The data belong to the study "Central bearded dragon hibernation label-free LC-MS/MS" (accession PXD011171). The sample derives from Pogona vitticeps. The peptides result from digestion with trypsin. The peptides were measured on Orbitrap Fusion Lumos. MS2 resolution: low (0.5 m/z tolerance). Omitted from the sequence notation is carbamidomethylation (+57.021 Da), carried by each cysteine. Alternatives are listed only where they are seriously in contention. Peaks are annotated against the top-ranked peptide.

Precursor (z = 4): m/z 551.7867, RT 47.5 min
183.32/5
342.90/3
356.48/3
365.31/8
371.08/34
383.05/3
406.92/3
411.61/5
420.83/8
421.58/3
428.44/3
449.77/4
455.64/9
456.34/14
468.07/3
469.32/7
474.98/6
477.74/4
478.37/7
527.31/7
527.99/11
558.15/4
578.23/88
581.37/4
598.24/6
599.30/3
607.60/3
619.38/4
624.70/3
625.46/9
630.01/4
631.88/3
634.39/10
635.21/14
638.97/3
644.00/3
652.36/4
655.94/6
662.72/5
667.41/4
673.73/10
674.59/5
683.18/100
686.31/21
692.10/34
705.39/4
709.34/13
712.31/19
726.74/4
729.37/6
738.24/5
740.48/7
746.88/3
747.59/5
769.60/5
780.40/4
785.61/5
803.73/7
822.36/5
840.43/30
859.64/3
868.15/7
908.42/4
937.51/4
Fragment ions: 456.34 (y4) | 740.48 (y6 +QR) | 371.08 (y6^2+) | 578.23 (y10^2+) | 634.39 (y11^2+ +L) | 683.18 (y12^2+ +P) | 455.64 (y12^3+) | 803.73 (y14^2+ +LQ) | 868.15 (y15^2+ +E) | 692.10 (y19^3+) | 712.31 (b7) | 840.43 (b8 +Q) | 420.83 (b8^2+)
Candidate: MGSGHELQPLTVVDQRPPSR (99%)
Theoretical neutral mass: 2203.1168 Da
Bonds covered: 9 of 19
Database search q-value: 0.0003
From protein: Gap junction protein (GJA1, A0A6J0TUH9)
Protein's organism: Pogona vitticeps
Precursor neutral mass: 2203.118 Da